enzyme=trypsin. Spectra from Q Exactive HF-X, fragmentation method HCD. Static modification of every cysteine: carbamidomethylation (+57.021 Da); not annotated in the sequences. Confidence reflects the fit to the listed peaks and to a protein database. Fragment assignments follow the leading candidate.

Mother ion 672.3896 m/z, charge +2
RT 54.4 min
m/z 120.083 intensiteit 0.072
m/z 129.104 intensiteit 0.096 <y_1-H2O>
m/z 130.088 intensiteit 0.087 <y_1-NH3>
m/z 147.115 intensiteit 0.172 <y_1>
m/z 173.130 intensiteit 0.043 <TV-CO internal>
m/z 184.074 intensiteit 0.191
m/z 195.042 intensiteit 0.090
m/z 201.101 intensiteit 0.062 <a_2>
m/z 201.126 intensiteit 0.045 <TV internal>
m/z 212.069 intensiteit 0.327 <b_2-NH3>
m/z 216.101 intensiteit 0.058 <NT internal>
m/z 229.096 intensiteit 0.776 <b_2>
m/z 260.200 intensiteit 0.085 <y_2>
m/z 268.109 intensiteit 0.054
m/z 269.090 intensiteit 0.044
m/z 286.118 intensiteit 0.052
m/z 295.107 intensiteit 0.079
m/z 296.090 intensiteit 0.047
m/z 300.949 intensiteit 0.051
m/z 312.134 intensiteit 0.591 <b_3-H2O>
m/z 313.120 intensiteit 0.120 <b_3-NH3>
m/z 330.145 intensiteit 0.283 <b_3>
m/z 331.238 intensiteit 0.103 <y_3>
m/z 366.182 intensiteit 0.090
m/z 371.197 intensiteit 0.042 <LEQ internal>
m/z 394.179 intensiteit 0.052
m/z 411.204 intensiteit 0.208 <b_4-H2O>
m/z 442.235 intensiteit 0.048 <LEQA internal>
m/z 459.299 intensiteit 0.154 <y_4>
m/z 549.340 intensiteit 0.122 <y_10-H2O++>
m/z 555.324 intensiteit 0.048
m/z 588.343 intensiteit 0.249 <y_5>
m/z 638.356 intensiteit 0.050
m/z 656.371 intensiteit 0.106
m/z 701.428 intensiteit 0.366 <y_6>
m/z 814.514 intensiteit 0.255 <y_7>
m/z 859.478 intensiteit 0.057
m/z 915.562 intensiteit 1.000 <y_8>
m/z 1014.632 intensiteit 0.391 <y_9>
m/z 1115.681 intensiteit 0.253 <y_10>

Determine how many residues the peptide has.
12 amino acid residues.

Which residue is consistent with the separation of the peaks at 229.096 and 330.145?
The spacing comes out at 101.049. That corresponds to threonine (T), residue mass 101.048.

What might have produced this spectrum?
NNTVTLLEQAIK
Conf.: 99%

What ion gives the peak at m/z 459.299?
m/z 459.299 is y_4: the last 4 residues (QAIK), charge 1+.